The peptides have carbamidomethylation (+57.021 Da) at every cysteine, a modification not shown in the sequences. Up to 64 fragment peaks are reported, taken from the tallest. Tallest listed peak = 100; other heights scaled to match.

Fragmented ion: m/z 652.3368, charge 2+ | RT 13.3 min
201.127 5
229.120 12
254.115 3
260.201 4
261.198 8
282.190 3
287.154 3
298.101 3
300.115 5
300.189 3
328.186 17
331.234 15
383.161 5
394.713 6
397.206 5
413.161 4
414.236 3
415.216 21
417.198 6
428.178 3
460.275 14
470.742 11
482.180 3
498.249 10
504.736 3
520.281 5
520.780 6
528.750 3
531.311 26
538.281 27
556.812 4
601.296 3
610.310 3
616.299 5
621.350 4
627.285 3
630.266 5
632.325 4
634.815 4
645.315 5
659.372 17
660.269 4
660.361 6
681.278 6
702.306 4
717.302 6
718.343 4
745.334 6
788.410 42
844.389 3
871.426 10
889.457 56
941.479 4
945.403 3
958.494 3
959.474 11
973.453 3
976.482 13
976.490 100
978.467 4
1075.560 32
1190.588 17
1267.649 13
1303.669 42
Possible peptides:
1. LDVSTEQAEALK	99%
Chemical formula: C55H94N14O22
Calculated mass: 1302.6667 Da
Explained intensity: 73%
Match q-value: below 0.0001
Protein: Efflux transporter, RND family, MFP subunit (Amuc_1939, B2UNN6)
Species: Akkermansia muciniphila
Observed mass: 1302.659 Da
Peak assignments: 260.201 (y2); 331.234 (y3); 460.275 (y4); 531.311 (y5); 659.372 (y6); 788.410 (y7); 394.713 (y7++); 889.457 (y8); 976.490 (y9); 1075.560 (y10); 538.281 (y10++); 1190.588 (y11); 229.120 (b2); 328.186 (b3); 415.216 (b4); 645.315 (b6); 844.389 (b8); 973.453 (b9); 958.494 (y9-H2O); 959.474 (y9-NH3); 397.206 (b4-H2O); 498.249 (b5-H2O); 201.127 (a2); 300.189 (a3); 1303.669 (precursor); 417.198 (VSTE internal)

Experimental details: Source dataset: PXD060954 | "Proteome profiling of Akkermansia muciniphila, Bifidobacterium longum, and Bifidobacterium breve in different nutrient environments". The material is from Akkermansia muciniphila ATCC BAA-835. Sample details: strain: ATCC BAA-835; treatment: monoculture; medium: BHI base medium; material: cell pellet; time: 24 h. The proteins were cleaved with trypsin. The instrument was timsTOF Pro.